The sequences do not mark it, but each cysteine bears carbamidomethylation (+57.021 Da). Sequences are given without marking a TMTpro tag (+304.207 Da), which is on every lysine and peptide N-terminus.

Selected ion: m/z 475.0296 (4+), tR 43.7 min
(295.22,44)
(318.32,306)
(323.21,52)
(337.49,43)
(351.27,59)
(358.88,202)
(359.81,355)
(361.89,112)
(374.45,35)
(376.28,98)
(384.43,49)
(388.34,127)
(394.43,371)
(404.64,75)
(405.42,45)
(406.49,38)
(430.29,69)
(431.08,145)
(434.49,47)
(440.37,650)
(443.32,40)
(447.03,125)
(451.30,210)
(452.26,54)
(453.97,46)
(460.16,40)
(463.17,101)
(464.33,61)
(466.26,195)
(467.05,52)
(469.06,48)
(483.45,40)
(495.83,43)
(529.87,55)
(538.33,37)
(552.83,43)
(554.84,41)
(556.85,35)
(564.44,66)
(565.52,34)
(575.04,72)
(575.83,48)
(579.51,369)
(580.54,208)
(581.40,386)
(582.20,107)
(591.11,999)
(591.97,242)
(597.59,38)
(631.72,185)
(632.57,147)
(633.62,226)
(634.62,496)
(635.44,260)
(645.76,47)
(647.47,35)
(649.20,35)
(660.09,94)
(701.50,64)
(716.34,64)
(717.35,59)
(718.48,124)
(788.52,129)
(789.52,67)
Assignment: KAFPEHLYQR
Match confidence: 0.80
Other possibilities: something unlisted (0.20)
Precursor neutral mass: 1896.089 Da
Marked peaks:
mz,ion
358.88,y5(2+)
440.37,b6(3+)
466.26,y3
579.51,y4
591.11,b5(2+)
660.09,b6(2+)

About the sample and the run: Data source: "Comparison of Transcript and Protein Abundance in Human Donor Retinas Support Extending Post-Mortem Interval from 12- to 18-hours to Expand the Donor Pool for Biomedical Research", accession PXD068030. The analysed material came from Homo sapiens. Sample conditions: material: retina (macular punch inferior to fovea); mixed in multiplex: post-mortem interval 12 h and 18 h, 7 donors; fraction: high pH fraction 31% acetonitrile. The peptides result from digestion with trypsin. The peptide ions were fragmented by CID; the mass spectrometer was Orbitrap Eclipse. The fragment scans are low resolution (about ±0.5 m/z).